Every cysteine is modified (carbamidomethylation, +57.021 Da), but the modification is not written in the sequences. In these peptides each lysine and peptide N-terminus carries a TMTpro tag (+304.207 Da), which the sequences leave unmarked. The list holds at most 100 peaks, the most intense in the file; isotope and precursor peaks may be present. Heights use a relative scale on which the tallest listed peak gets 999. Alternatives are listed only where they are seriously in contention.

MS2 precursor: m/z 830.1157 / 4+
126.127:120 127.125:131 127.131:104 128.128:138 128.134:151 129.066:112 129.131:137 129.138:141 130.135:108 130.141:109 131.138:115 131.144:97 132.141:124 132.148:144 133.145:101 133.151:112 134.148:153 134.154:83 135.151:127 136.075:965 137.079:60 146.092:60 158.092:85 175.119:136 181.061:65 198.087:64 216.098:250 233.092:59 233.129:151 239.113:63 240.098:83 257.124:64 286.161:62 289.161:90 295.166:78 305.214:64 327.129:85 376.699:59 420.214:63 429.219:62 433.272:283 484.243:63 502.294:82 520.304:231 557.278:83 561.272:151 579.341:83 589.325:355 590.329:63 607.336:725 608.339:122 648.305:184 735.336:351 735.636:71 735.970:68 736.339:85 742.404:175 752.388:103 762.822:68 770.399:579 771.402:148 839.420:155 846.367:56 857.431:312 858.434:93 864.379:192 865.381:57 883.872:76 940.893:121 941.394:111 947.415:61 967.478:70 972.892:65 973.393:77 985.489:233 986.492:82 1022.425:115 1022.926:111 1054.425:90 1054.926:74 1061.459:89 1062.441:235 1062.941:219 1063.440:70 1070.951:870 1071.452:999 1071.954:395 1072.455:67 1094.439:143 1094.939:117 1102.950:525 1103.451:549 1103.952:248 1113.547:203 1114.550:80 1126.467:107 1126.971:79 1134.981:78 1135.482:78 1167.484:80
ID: unidentified
Neutral mass: 3316.434 Da

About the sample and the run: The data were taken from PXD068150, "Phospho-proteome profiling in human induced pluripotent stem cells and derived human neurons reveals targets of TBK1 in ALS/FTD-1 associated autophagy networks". Origin (species): Homo sapiens. Recorded for this sample: method: TMTpro 18-plex, Orbitrap HCD MS2. Digestion was done with trypsin. The technique used to fragment the peptides was HCD.